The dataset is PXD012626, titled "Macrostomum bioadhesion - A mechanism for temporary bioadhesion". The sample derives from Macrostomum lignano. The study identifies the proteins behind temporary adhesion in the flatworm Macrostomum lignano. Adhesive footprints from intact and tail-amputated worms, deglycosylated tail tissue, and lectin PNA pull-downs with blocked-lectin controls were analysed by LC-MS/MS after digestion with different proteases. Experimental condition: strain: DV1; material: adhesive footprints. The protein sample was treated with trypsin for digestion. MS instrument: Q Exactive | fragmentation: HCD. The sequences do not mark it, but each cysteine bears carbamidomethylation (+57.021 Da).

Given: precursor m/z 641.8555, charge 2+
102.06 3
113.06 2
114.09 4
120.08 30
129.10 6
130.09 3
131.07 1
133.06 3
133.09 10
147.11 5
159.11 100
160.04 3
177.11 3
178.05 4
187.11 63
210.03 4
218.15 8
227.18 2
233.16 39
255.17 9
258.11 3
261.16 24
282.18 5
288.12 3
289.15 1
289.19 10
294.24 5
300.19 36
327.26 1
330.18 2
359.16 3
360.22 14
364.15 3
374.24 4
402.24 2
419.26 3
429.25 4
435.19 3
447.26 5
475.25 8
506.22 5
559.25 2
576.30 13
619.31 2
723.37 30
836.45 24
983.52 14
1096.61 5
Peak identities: 147.11 = y1, 218.15 = y2, 289.19 = y3, 360.22 = y4, 475.25 = y5, 576.30 = y6, 723.37 = y7, 836.45 = y8, 983.52 = y9, 1096.61 = y10, 187.11 = b2, 300.19 = b3, 447.26 = b4, 129.10 = y1-H2O, 130.09 = y1-NH3, 282.18 = b3-H2O, 429.25 = b4-H2O, 159.11 = a2, 419.26 = a4, 233.16 = internal-LF-CO, 258.11 = internal-DAA, 261.16 = internal-LF, 288.12 = internal-TDA, 359.16 = internal-TDAA, 364.15 = internal-FTD, 374.24 = internal-LFL, 435.19 = internal-FTDA, 120.08 = imm(F)
Best match: SVLFLFTDAAAK
Match confidence: 99%
Modified residues: none; Formula: C61H95N13O17; Precursor error: -0.3 ppm; Bond coverage: 10 of 11; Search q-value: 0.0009; Source protein: VWFA domain-containing protein (BOX15_Mlig022224g1, A0A267GJ37); Residues the ladder does not order: S1-V2